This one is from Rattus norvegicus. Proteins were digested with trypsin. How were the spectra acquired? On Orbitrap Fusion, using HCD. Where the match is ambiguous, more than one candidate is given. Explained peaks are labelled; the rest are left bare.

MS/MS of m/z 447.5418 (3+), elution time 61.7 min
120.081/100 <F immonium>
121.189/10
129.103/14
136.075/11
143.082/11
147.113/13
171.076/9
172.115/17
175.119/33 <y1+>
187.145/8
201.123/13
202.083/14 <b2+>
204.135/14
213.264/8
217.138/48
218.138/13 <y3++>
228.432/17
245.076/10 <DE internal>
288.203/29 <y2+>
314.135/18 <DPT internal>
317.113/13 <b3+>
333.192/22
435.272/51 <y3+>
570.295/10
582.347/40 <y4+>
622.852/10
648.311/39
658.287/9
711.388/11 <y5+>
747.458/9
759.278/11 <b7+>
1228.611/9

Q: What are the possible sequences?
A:
1. NSDPTDEFFLR [0.99]

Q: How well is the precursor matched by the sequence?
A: The mass error is -0.7 ppm, as the calculated m/z is 447.5421.

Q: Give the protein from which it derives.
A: Collagen alpha-3(VI) chain (Col6a3, A0A8I6AHL9), residues 1681 to 1691 (not unique: other genes encoding it, 1).

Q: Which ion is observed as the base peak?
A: Peak m/z 120.081 -> F immonium: the immonium ion of phenylalanine.

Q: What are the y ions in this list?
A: y1, y2, y3, y4 and y5.